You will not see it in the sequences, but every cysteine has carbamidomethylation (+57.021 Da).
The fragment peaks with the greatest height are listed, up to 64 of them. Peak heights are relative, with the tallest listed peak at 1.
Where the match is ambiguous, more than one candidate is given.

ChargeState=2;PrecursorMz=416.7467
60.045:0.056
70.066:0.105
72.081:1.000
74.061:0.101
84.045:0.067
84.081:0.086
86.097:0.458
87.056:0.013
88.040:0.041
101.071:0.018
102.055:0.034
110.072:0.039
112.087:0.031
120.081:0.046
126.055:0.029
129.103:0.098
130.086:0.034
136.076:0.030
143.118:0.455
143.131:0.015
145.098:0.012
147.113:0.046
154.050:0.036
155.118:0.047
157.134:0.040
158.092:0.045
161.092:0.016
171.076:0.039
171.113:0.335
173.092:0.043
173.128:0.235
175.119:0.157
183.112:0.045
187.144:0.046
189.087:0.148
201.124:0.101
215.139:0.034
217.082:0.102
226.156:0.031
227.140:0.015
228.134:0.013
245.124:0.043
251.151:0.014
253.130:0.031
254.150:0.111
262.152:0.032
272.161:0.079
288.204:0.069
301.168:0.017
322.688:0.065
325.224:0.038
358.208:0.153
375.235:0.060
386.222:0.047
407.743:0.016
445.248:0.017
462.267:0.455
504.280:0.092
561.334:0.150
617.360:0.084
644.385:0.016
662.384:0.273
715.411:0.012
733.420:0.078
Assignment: VATVSLSR (99%)
Calculated monoisotopic mass: 831.4814 Da
Precursor error: -3.1 ppm
Share of listed intensity explained: 73%
Bonds covered: 7 of 7
Neutral mass: 831.479 Da
Order taken from the database: none
Ions assigned:
60.045:0.056 Imm-S
70.066:0.105 n/a
72.081:1.000 Imm-V
74.061:0.101 Imm-T
84.045:0.067 n/a
84.081:0.086 n/a
86.097:0.458 Imm-L/I
87.056:0.013 n/a
88.040:0.041 n/a
101.071:0.018 n/a
102.055:0.034 n/a
110.072:0.039 n/a
112.087:0.031 Imm-R-NH3
120.081:0.046 n/a
126.055:0.029 n/a
129.103:0.098 n/a
130.086:0.034 n/a
136.076:0.030 n/a
143.118:0.455 a2
143.131:0.015 n/a
145.098:0.012 AT-CO internal
147.113:0.046 n/a
154.050:0.036 n/a
155.118:0.047 n/a
157.134:0.040 n/a
158.092:0.045 y1-NH3
161.092:0.016 n/a
171.076:0.039 n/a
171.113:0.335 b2
173.092:0.043 AT internal
173.128:0.235 TV-CO internal
175.119:0.157 y1
183.112:0.045 TV-H2O internal
187.144:0.046 n/a
189.087:0.148 n/a
201.124:0.101 TV internal
215.139:0.034 n/a
217.082:0.102 n/a
226.156:0.031 n/a
227.140:0.015 n/a
228.134:0.013 n/a
245.124:0.043 y2-NH3
251.151:0.014 n/a
253.130:0.031 n/a
254.150:0.111 b3-H2O
262.152:0.032 y2
272.161:0.079 b3
288.204:0.069 n/a
301.168:0.017 n/a
322.688:0.065 y6-H2O²⁺
325.224:0.038 n/a
358.208:0.153 y3-NH3
375.235:0.060 y3
386.222:0.047 n/a
407.743:0.016 p-H2O²⁺
445.248:0.017 n/a
462.267:0.455 y4
504.280:0.092 n/a
561.334:0.150 y5
617.360:0.084 n/a
644.385:0.016 n/a
662.384:0.273 y6
715.411:0.012 y7-H2O
733.420:0.078 y7

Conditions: Proteins were subjected to digestion with trypsin. Setup: Q Exactive HF, HCD.